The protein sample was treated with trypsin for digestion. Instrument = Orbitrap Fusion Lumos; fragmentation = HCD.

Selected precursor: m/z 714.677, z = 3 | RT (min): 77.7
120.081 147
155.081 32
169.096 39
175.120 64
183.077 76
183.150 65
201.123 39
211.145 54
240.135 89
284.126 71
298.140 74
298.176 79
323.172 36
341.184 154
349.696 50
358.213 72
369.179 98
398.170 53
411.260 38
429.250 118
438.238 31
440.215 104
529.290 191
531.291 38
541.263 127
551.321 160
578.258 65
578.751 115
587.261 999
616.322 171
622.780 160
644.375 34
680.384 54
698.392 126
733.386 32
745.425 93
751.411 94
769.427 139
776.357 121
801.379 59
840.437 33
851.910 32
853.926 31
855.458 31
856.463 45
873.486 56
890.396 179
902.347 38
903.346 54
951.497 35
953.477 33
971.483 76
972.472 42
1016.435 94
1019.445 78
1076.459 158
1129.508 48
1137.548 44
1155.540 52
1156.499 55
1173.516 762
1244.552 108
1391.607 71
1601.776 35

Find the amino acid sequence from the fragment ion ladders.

Precursor (3+) at m/z 714.677: neutral mass 2141.009 Da.

From a start of water plus a proton (19.018), the y ions read from the C-terminal end:
y1 175.120: +156.102 = R
y(n) 529.290: +354.170 = a gap, not read here
y(n) 616.322: +87.032 = S
y(n) 776.357: +160.035 = C(+57.02)
y(n) 890.396: +114.039 = N
y(n) 1019.445: +129.049 = E
y(n) 1076.459: +57.014 = G
y(n) 1173.516: +97.057 = P
y(n) 1244.552: +71.036 = A
y(n) 1391.607: +147.055 = F
Spacing between the final y ion and MH+: 750.41 = a gap, not read here

b series, N-terminal residue first, counted from a proton (1.007):
b(n) 298.140: +297.133 = a gap, not read here
b(n) 369.179: +71.039 = A
b(n) 440.215: +71.036 = A
b(n) 541.263: +101.048 = T
b(n) 751.411: +210.148 = a gap (could be L/I + P, in either order)

Reading, N- to C-terminus: [gap 297.133]AAT[gap 210.148]FAPGENC(+57.02)S[gap 354.170]R (unresolved stretches are given as masses).

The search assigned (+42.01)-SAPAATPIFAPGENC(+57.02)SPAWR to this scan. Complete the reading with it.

(+42.01)-SAP accounts for the 297.133 gap (calc. 297.132).
PI accounts for the 210.148 gap (calc. 210.137).
PAW accounts for the 354.170 gap (calc. 354.169).
Peptide mass: 2141.000 Da (calculated).

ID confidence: 99%
Peak labels: y10++ = 587.26, y10 = 1173.52, y4 = 529.29, y7 = 890.40, y5 = 616.32, internal-PAATPI = 551.32, y11++ = 622.78, y9 = 1076.46, a4 = 341.18, immonium F = 120.08, b6 = 541.26, y6 = 776.36, internal-PIFA = 429.25, y10-NH3++ = 578.75, y11 = 1244.55, b5 = 440.22, b4 = 369.18, b8 = 751.41, internal-APA = 240.14, y8 = 1019.45, b2-H2O = 183.08, y18++ = 971.48, b3 = 298.14, internal-PIF = 358.21, y12 = 1391.61, internal-PGE = 284.13, internal-PI-CO = 183.15, y10-H2O++ = 578.26, y1 = 175.12, y14++ = 801.38, y10-NH3 = 1156.50, internal-PI = 211.15, internal-PGEN = 398.17, internal-AP = 169.10, b10-H2O = 951.50, y14 = 1601.78, internal-PG = 155.08, y15++ = 851.91, b8-H2O = 733.39, internal-PAATP = 438.24